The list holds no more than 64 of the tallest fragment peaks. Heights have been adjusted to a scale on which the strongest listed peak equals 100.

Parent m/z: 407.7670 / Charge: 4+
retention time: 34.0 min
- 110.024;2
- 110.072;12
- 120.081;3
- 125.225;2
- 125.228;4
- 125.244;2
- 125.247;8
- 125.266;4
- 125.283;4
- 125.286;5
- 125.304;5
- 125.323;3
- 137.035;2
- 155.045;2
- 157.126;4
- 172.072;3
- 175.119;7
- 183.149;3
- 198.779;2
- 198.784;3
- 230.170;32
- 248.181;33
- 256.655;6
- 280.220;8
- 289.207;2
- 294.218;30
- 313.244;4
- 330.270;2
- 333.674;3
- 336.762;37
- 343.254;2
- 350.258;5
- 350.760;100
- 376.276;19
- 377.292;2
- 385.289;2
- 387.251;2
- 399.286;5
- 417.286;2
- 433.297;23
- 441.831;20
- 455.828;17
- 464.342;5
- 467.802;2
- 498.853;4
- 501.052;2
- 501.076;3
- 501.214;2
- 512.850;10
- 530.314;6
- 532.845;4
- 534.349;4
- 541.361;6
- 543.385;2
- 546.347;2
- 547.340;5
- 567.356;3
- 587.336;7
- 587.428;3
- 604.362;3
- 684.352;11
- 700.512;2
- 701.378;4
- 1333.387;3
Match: [TMT6plex]-K[TMT6plex]IPINGNGK[TMT6plex] [99%]
Elemental formula: C65[13C]12H133N16[15N]3O18
Monoisotopic mass: 1627.0390 Da
Mass error: -0.0 ppm
Bond coverage: 8 of 8
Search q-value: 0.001
Precursor neutral mass: 1627.039 Da
Residues the ladder does not order: none
Marked peaks: int(NG) at 172.07, intact tag at 230.17, b1²⁺ at 294.22, b2²⁺ at 350.76, y1 at 376.28, b3²⁺ at 399.29, y2 at 433.30, b4²⁺ at 455.83, b5²⁺ at 512.85, y3-NH3 at 530.31, b6-NH3²⁺ at 532.85, b6²⁺ at 541.36, y3 at 547.34, y4-NH3 at 587.34, b1 at 587.43, y4 at 604.36, b2 at 700.51, y5-NH3 at 701.38

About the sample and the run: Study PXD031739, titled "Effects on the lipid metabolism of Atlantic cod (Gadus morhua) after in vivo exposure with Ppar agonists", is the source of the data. The biological source of the sample is Gadus morhua. Recorded for this sample: material: liver. Proteins were digested with trypsin. The spectra come from Q Exactive, and fragmentation was by HCD.